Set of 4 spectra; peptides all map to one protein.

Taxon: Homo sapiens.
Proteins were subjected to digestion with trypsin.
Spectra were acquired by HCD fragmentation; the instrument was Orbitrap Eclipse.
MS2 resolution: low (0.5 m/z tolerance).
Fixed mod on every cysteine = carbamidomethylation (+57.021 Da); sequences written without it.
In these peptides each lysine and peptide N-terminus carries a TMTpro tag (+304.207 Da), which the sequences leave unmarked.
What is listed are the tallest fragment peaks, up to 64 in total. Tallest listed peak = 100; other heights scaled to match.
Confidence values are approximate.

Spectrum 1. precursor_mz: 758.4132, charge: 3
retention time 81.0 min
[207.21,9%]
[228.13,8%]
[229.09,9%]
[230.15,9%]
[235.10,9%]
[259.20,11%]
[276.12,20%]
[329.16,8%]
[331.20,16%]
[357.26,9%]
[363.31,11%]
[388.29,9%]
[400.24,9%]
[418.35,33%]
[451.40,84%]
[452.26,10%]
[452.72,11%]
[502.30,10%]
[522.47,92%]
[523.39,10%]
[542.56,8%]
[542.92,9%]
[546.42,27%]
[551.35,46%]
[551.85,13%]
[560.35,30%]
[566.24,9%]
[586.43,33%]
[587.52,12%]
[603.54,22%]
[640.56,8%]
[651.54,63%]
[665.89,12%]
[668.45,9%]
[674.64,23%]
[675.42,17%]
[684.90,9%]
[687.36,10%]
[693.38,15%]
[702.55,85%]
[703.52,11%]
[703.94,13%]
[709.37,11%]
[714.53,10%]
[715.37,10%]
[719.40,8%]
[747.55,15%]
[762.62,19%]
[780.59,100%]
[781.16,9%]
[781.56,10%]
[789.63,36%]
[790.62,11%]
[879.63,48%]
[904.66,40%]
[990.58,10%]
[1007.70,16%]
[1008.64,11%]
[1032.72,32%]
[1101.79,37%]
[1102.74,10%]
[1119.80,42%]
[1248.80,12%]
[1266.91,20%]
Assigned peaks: 451.40 [y1] | 522.47 [y2] | 651.54 [y3] | 780.59 [y4] | 879.63 [y5] | 1007.70 [y6] | 418.35 [b1] | 546.42 [b2] | 603.54 [b3] | 702.55 [b4] | 789.63 [b5] | 904.66 [b6] | 1032.72 [b7] | 1119.80 [b8] | 560.35 [b8++] | 1266.91 [b9] | 747.55 [b11++] | 551.35 [b8-H2O++] | 1248.80 [b9-H2O] | 452.26 [y1 iso1] | 523.39 [y2 iso1] | 703.52 [b4 iso1] | 790.62 [b5 iso1] | 1008.64 [y6 iso1]
Proposed sequence: LQGVSDQSFQVEEAK
Probability: 0.99

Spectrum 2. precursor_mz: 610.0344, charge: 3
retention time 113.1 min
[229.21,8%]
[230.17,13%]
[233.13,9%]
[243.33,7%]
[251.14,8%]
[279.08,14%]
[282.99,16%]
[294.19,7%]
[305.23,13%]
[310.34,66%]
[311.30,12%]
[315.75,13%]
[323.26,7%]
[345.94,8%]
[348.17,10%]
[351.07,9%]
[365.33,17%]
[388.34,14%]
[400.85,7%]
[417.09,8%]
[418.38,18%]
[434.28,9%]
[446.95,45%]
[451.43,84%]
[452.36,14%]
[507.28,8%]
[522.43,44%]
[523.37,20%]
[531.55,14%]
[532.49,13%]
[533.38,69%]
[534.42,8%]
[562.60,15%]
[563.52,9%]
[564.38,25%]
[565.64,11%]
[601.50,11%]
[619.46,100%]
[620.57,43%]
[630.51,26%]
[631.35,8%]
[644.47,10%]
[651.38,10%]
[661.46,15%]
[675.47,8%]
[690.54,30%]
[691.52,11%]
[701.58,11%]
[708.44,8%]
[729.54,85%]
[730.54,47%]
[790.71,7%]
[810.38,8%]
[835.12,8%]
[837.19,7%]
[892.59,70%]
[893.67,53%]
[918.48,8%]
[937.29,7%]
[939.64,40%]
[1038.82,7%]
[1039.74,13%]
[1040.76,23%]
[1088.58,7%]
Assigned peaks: 451.43 [y1] | 522.43 [y2] | 619.46 [y3] | 310.34 [y3++] | 690.54 [y4] | 345.94 [y4++] | 418.38 [b1] | 533.38 [b2] | 630.51 [b3] | 729.54 [b4] | 892.59 [b5] | 446.95 [b5++] | 1039.74 [b6] | 601.50 [y3-H2O] | 452.36 [y1 iso1] | 523.37 [y2 iso1] | 534.42 [b2 iso1] | 620.57 [y3 iso1] | 631.35 [b3 iso1] | 691.52 [y4 iso1] | 730.54 [b4 iso1]
Proposed sequence: LDPVYFVAPAK
Probability: 0.99

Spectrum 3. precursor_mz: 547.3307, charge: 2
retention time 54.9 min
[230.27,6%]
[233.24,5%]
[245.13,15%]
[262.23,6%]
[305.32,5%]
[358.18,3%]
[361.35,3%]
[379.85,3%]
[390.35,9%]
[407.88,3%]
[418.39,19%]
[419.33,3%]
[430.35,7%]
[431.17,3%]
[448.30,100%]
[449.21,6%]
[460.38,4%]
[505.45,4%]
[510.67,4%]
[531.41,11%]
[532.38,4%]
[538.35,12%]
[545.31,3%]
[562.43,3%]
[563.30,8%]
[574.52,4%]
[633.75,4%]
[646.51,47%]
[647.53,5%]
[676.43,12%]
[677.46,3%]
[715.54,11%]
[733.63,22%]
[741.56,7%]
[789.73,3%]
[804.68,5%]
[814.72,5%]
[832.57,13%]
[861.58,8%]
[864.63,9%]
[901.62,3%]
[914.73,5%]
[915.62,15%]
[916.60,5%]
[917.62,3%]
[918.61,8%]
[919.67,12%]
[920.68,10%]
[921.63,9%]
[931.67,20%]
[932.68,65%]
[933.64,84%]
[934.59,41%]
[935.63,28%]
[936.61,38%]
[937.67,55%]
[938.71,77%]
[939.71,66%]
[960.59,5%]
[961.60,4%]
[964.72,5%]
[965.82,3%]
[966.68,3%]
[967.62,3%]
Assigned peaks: 262.23 [y2] | 361.35 [y3] | 448.30 [y4] | 563.30 [y5] | 676.43 [y6] | 418.39 [b1] | 531.41 [b2] | 646.51 [b3] | 733.63 [b4] | 832.57 [b5] | 919.67 [b6] | 245.13 [y2-NH3] | 430.35 [y4-H2O] | 545.31 [y5-H2O] | 715.54 [b4-H2O] | 901.62 [b6-H2O] | 390.35 [a1] | 538.35 [parent-H2O++] | 419.33 [b1 iso1] | 449.21 [y4 iso1] | 532.38 [b2 iso1] | 647.53 [b3 iso1] | 677.46 [y6 iso1]
Proposed sequence: LLDSVSR
Probability: 0.99

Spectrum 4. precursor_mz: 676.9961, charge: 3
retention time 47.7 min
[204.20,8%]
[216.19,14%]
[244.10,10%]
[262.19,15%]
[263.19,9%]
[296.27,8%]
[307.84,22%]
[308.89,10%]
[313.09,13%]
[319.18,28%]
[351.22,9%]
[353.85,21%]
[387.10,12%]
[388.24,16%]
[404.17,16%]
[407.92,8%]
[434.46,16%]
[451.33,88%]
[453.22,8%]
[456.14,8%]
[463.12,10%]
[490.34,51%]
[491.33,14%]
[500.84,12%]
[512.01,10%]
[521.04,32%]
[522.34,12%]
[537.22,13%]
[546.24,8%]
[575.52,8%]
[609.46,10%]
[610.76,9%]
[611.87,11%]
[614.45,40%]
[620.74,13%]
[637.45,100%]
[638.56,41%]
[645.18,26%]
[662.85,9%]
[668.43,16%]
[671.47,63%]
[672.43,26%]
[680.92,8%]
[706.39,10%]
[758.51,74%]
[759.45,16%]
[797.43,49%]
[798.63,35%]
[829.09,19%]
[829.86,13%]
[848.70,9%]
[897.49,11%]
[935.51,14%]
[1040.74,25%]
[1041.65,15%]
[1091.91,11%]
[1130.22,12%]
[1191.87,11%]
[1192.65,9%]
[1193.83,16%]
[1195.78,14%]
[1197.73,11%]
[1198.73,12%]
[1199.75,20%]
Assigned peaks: 451.33 [y1] | 614.45 [y2] | 307.84 [y2++] | 671.47 [y3] | 758.51 [y4] | 490.34 [b2] | 637.45 [b3] | 797.43 [b4] | 521.04 [b6++] | 512.01 [b6-H2O++] | 609.46 [a3] | 897.49 [a5] | 491.33 [b2 iso1] | 638.56 [b3 iso1] | 672.43 [y3 iso1] | 759.45 [y4 iso1]
Proposed sequence: GQFCQDCASGYK
Probability: 0.99

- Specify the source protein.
  Laminin subunit gamma-2 (LAMC2, Q13753).

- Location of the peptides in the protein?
  LDPVYFVAPAK (246-256), GQFCQDCASGYK (390-401), LLDSVSR (851-857), LQGVSDQSFQVEEAK (858-872).

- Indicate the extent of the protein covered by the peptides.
  Residue count: 45 covered of 1193 total (4%).